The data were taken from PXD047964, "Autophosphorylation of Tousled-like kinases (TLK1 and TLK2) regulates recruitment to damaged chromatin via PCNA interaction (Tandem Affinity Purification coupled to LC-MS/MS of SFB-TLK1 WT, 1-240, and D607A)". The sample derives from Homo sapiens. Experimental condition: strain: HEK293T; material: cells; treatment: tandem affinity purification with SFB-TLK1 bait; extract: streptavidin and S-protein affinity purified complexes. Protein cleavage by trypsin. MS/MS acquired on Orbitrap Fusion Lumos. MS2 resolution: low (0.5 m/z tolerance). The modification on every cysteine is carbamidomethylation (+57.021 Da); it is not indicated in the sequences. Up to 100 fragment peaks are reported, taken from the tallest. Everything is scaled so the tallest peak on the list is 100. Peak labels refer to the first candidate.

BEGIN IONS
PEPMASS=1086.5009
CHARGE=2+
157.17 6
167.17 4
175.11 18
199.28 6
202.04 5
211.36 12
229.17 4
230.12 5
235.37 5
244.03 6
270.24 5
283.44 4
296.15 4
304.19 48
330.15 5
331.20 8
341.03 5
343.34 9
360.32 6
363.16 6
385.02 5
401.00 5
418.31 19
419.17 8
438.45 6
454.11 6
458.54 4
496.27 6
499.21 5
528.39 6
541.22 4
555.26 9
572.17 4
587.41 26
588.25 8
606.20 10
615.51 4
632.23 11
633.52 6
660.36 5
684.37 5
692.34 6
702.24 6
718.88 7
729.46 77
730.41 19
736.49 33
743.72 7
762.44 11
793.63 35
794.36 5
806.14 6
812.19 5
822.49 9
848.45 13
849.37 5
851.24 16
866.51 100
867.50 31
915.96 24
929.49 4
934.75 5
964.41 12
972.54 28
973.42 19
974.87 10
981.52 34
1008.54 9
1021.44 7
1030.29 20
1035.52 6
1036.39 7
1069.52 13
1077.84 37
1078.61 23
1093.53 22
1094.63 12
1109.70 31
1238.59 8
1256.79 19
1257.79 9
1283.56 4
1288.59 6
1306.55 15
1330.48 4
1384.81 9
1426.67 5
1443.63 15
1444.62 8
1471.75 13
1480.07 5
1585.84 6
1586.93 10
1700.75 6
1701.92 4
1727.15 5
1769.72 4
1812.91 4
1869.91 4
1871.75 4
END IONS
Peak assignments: 157.17 (y_1-18), 175.11 (y_1), 229.17 (b_2), 304.19 (y_2), 343.34 (b_3), 418.31 (y_3), 555.26 (y_9^2), 587.41 (b_5), 588.25 (b_5 13C), 632.23 (y_5), 684.37 (b_6-17), 729.46 (y_6), 730.41 (y_6 13C), 736.49 (y_12^2), 793.63 (y_13^2), 848.45 (y_7-18), 851.24 (y_14^2), 866.51 (y_7), 867.50 (y_7 13C), 964.41 (y_8-17), 972.54 (y_16^2), 981.52 (y_8), 1030.29 (y_17^2), 1035.52 (a_9), 1077.84 (prec-18^2), 1109.70 (y_9), 1238.59 (y_10-18), 1256.79 (y_10), 1257.79 (y_10 13C), 1288.59 (b_11-18), 1306.55 (b_11), 1384.81 (y_11), 1426.67 (b_12-17), 1443.63 (b_12), 1444.62 (b_12 13C), 1471.75 (y_12), 1585.84 (y_13), 1700.75 (y_14), 1701.92 (y_14 13C), 1812.91 (y_15-17)
Rank 1: IN(+0.98)NEDNSQFKDHPTLNER
Confidence: 0.95
Could also be: n/a
Elemental formula: C90H138N28O35; Calculated mass: 2170.9879 Da; Precursor error: -0.3 ppm; Share of listed intensity explained: 65%; Backbone bonds with an ion: 16 of 17; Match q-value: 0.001; Species: Homo sapiens; Neutral mass: 2170.987 Da